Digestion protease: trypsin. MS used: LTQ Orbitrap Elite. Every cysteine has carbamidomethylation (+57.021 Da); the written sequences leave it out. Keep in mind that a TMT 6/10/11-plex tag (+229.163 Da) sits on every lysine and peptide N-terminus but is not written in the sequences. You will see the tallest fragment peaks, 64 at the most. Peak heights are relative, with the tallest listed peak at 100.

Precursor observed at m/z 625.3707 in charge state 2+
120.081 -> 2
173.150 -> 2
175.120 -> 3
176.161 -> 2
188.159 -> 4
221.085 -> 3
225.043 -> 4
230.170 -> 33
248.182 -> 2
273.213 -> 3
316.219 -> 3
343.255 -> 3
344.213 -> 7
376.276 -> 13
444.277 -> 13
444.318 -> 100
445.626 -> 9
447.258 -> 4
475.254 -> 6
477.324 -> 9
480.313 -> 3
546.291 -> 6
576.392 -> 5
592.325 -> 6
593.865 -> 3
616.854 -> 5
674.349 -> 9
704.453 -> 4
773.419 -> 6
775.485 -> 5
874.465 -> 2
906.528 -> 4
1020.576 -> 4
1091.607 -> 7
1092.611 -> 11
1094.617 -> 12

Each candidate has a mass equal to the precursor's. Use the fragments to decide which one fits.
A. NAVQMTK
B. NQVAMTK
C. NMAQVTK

Candidate C. The matched b and y ions number 6 for A, 6 for B and 12 for C.

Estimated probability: 99%
Annotated peaks: tag ion = 230.170; y1 = 376.276; y2 = 477.324; b4 = 674.349; b1 = 344.213; b2 = 475.254; b3 = 546.291; b5 = 773.419; y3 = 576.392; parent-NH3++ = 616.854; y5 = 775.485; y4 = 704.453; y6 = 906.528; a2 = 447.258; a1 = 316.219; b6 = 874.465